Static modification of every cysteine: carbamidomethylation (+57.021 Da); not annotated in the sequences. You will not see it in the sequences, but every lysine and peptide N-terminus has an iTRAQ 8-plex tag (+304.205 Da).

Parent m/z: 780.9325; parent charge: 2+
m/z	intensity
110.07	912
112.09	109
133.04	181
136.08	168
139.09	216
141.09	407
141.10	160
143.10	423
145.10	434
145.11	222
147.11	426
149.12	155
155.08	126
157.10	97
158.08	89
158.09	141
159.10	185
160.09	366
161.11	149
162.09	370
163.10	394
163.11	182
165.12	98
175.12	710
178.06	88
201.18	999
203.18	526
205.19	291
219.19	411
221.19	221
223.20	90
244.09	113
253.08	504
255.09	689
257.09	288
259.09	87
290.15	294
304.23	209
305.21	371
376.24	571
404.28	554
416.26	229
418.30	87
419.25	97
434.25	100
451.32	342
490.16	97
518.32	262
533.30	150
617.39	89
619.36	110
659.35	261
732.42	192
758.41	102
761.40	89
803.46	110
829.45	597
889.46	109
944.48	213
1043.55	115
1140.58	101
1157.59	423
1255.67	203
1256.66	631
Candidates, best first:
#1 VNVDAVGGEALGR: 99%
Theoretical neutral mass: 1559.8574 Da | Intensity explained: 24% | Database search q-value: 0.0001 | Protein's organism: Homo sapiens | Residues whose order the peaks leave open: G7-E9, A10-G12
Annotated peaks: imm R-NH3 = 112.09, y1-NH3+ = 158.09, y1+ = 175.12, int(GGE) = 244.09, b1+ = 404.28, y4+ = 416.26, b2+ = 518.32, b3+ = 617.39, y7+ = 659.35, b4+ = 732.42, y8+ = 758.41, b5+ = 803.46, y9+ = 829.45, y10+ = 944.48, y11+ = 1043.55, y12+ = 1157.59

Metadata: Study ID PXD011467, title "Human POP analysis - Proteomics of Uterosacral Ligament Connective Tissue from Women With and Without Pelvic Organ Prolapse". The sample derives from Homo sapiens. Recorded for this sample: material: uterosacral ligament connective tissue. Digestion: trypsin. The experiment used Q Exactive as its mass spectrometer.